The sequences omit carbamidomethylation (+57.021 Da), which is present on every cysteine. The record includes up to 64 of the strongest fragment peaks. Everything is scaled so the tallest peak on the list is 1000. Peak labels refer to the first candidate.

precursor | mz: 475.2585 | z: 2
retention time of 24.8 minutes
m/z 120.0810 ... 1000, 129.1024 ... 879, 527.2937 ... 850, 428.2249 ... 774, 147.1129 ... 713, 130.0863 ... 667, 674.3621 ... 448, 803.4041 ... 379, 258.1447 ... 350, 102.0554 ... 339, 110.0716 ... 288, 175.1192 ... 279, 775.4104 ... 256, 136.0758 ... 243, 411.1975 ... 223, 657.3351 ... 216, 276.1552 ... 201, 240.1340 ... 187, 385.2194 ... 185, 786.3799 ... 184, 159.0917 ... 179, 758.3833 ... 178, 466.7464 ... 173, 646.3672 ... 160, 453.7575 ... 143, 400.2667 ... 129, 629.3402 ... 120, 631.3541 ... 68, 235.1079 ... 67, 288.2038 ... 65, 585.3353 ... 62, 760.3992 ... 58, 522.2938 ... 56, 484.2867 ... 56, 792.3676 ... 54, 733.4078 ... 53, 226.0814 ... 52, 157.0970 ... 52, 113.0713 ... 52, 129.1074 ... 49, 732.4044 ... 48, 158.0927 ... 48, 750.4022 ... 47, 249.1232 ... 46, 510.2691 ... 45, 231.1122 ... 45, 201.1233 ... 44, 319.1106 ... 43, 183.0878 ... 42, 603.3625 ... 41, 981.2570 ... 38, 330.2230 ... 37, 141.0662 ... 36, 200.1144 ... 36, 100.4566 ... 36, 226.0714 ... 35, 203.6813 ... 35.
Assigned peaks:
147.11 → y1
276.16 → y2
522.29 → y4
750.40 → y6
200.11 → b1
428.22 → b3
527.29 → b4
674.36 → b5
803.40 → b6
129.10 → y1-H2O
130.09 → y1-NH3
258.14 → y2-H2O
411.20 → b3-NH3
510.27 → b4-NH3
657.34 → b5-NH3
786.38 → b6-NH3
646.37 → a5
775.41 → a6
466.75 → p-NH3^2+
102.06 → E immonium
120.08 → F immonium
Top candidate: (+43.01)-RLDVFEK
Confidence: good
Modifications: carbamylation on the N-terminus
Elemental formula: C42H68N12O13
Precursor mass error: -0.5 ppm
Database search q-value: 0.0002
From protein: 26S proteasome non-ATPase regulatory subunit 1 (Psmd1, Q3TXS7)
Position in protein: 159-165
Taxon: Mus musculus
Observed mass: 948.502 Da
Order taken from the database: L2-D3

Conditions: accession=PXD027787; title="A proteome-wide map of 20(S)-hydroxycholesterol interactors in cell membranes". This one is from Mus musculus. The sample: strain: NIH3T3; material: cell lysate; extract: biotinylated 20(S)-hydroxycholesterol probe pulldown. The peptides come from proteins digested with trypsin. Note that fragmentation was by HCD.